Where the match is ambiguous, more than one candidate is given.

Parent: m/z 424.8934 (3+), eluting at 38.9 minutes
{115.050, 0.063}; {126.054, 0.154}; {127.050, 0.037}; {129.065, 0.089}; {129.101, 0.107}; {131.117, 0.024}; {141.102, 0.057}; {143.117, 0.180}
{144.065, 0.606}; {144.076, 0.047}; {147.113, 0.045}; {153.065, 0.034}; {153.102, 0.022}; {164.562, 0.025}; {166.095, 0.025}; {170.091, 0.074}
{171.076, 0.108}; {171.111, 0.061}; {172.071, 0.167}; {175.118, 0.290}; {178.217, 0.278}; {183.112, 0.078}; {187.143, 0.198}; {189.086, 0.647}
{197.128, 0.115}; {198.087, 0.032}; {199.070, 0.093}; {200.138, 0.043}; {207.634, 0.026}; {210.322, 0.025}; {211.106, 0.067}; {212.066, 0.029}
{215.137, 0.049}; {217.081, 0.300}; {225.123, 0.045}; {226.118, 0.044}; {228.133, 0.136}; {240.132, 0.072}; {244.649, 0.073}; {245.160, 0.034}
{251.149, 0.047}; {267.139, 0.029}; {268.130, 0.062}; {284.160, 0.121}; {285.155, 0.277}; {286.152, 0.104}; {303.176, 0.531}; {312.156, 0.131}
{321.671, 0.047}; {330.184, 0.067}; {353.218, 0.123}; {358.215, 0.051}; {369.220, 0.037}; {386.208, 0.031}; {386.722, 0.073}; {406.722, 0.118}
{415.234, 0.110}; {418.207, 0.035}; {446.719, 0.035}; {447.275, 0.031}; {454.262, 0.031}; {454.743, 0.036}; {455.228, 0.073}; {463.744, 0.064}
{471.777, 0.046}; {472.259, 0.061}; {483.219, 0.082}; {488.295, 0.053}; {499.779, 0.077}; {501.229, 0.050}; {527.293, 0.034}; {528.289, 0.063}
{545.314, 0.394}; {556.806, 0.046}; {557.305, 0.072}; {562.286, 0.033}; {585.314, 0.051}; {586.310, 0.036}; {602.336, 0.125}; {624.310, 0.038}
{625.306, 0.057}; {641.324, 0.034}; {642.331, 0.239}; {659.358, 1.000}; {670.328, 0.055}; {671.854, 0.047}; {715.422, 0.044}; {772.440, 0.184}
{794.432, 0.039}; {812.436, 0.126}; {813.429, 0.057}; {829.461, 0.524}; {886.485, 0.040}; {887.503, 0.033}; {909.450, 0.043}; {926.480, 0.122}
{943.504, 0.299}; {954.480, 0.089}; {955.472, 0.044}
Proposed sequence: DTINGLNK(gg)QR
Match probability: 99%
Modified residues: a diglycine remnant of ubiquitin on K8
Molecular formula: C51H89N19O19
Monoisotopic mass: 1271.6582 Da
Error: +0.1 ppm
Intensity explained: 63%
Backbone bonds with an ion: 8 of 9
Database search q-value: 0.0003
Neutral mass: 1271.658 Da
Residues whose order the peaks leave open: D1-T2
Annotation:
GL-CO internal: 143.12
NG-CO internal: 144.08
GL internal: 171.11
NG internal: 172.07
y1: 175.12
TI-CO internal: 187.14
a2: 189.09
TI-H2O internal: 197.13
b2-H2O: 199.07
IN-CO internal: 200.14
TI internal: 215.14
b2: 217.08
IN internal: 228.13
ING internal: 285.16
y2-NH3: 286.15
y2: 303.18
b3-H2O: 312.16
y4-NH3^2+: 321.67
y4^2+: 330.18
y5^2+: 386.72
y6-NH3^2+: 406.72
y6^2+: 415.23
y7-NH3^2+: 463.74
y7^2+: 472.26
b5-H2O: 483.22
b5: 501.23
GLNK(gg) internal: 527.29
y3-NH3: 528.29
y3: 545.31
y4-NH3: 642.33
y4: 659.36
y5: 772.44
y6-NH3: 812.44
y6: 829.46
y7-NH3: 926.48
y7: 943.50

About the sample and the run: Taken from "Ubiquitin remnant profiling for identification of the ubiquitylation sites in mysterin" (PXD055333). Species of origin: Homo sapiens. The sample: strain: HEK293T; material: cells; genotype: mysterin RING finger mutant (H4014N) overexpression; extract: K-ε-GG ubiquitin remnant peptide enrichment. Proteins were digested with trypsin. Instrument: Orbitrap Fusion Lumos (fragmentation by HCD).